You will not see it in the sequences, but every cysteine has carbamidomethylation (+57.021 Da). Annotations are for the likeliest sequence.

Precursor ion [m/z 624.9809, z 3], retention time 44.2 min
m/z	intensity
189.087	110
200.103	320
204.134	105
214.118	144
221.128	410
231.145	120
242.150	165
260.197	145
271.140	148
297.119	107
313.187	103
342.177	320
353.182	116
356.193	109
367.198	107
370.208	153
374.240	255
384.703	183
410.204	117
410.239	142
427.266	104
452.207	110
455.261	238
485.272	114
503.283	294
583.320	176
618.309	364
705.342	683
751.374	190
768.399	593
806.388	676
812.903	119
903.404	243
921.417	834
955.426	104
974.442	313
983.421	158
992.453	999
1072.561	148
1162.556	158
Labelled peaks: 260.197 = y2 +LK, 374.240 = y3 +N, 503.283 = y4 +E, 618.309 = y5 +D, 705.342 = y6 +S, 806.388 = y7 +T, 921.417 = y8 +D, 992.453 = y9 +A, 1162.556 = y11 +GL, 214.118 = b3 +AAA, 342.177 = b4 +Q, 455.261 = b5 +L, 583.320 = b6 +Q, 768.399 = b8 +QG, 485.272 = y4-H2O, 903.404 = y8-H2O, 452.207 = y8-H2O++, 974.442 = y9-H2O, 751.374 = b8-NH3, 427.266 = a5, 189.087 = internal-TS, 200.103 = internal-AQ, 242.150 = internal-QL, 271.140 = internal-AAQ, 313.187 = internal-AQL, 370.208 = internal-QLQ
Top candidate: AAAQLQQGLADTSDENLK
Estimated confidence: high, 99%
PTMs: none
Elemental formula: C77H129N23O31
Calculated mass: 1871.9225 Da
Mass error: -0.9 ppm
Bonds covered: 14 of 17
Taxon: Escherichia coli
Measured neutral mass: 1871.921 Da
Residues whose order the peaks leave open: L17-K18

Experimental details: Biological source: Escherichia coli. The sample: run type: fraction series; strain: K12; material: affinity pull-down eluate from cell lysate; genotype: SPA-tagged nusG; treatment: anti-FLAG pull-down, bait NusG; extract: sulfo-SDA crosslinked tryptic peptides, peptide size exclusion fraction; fraction: SEC fraction 10. Digestion enzyme: trypsin. The spectra were recorded on Orbitrap Fusion Lumos.